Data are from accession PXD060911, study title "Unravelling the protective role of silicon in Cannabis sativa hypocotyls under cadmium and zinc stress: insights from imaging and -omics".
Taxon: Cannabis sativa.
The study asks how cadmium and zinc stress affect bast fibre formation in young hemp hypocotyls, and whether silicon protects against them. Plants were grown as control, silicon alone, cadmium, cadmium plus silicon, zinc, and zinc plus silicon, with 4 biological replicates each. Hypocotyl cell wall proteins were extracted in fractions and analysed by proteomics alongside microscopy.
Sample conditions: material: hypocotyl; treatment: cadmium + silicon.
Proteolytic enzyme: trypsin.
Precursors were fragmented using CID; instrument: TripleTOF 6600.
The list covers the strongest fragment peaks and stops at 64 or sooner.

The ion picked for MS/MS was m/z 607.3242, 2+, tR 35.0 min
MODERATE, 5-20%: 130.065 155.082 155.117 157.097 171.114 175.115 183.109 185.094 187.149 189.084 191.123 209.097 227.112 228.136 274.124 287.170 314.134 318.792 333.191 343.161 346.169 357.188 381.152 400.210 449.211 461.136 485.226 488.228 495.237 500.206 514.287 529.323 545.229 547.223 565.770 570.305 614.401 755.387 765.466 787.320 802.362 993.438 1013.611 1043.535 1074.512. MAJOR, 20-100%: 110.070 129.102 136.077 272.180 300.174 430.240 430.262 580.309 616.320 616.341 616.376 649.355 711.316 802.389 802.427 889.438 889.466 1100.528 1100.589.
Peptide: IGGPSWSVPTGR
P(correct): 99%
Also possible: nothing close
PTMs: none | Elemental formula: C54H84N16O16 | Calculated mass: 1212.6251 Da | Precursor error: +7.2 ppm | Intensity explained: 24% | Cleavages seen: 7 of 11 | Measured neutral mass: 1212.634 Da
Matched peaks: 171.114 is b2; 228.136 is b3; 333.191 is y3; 430.240 is y4; 616.341 is y6; 802.427 is y7; 889.466 is y8; 1043.535 is y10